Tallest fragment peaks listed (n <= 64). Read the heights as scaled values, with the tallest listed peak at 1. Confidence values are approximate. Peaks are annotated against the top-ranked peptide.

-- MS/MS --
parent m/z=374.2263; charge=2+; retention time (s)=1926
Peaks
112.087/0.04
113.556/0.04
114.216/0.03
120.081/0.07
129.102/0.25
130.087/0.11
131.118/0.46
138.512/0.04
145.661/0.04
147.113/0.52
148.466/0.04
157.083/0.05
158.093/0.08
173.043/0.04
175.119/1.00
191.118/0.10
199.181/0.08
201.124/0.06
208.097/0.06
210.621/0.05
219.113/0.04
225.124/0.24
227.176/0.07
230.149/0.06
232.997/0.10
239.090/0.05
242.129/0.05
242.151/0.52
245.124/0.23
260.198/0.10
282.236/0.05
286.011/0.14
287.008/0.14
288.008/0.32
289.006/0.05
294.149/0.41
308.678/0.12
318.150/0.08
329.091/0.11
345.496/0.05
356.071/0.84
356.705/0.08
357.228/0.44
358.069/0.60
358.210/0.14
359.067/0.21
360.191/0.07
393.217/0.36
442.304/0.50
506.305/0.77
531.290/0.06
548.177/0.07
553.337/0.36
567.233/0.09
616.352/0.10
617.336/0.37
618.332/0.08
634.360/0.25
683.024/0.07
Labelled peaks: y1 +K (147.113), y2 +M[Oxidation] (294.149), y3 +V (393.217), y4 +L (506.305), y5 +Q (634.360), b2 +IQ (242.151), y1-H2O (129.102), y1-NH3 (130.087), y2-CH4SO (230.149), y4-CH4SO (442.304), y5-NH3 (617.336), b2-NH3 (225.124)
Likeliest peptide: IQLVM[Oxidation]K
P(correct): 50%
Could also be: LQLVM[Oxidation]K (prob. 50%)
Leucine and isoleucine cannot be told apart here.
Neutral mass: 746.438 Da

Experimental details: The sample originates from Homo sapiens. The digesting enzyme was trypsin. Precursors were fragmented using HCD.